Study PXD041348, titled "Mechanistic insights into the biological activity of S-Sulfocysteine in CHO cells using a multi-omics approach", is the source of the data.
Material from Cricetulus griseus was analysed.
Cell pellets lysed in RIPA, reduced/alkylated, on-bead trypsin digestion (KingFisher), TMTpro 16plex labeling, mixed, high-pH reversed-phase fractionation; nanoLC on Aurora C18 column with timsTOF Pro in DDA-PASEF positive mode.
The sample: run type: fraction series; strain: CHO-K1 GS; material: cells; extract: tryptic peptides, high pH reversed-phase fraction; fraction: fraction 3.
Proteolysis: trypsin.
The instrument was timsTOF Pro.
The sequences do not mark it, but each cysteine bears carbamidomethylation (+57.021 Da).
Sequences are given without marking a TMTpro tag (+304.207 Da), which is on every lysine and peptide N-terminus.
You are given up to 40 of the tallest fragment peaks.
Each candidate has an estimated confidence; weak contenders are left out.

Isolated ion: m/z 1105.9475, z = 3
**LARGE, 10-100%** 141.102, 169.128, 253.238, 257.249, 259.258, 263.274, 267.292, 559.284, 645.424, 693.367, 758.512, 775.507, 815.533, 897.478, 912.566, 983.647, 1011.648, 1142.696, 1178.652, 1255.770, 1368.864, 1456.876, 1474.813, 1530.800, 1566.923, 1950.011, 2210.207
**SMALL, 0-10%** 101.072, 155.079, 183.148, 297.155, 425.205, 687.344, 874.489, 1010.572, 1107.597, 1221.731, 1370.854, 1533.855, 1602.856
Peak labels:
y5 559.284
y6 687.344
y8 897.478
y9 1010.572
y11 1178.652
y14 1474.813
y15 1602.856
b3 645.424
b4 758.512
b5 815.533
b7 1011.648
b8 1142.696
b9 1255.770
b10 1368.864
b12-H2O 1566.923
internal-QPA 297.155
imm. Q 101.072
Candidates: {"IINLGPVMLISEEQPAQPALPIQPEGTR": 0.99}
Modifications: only the fixed ones
Intensity explained: 59%
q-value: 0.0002
From protein: Phosphatidylinositol-4,5-bisphosphate 4-phosphatase (Pip4p2, A0A061IG96)
Organism: Cricetulus griseus
Observed mass: 3314.821 Da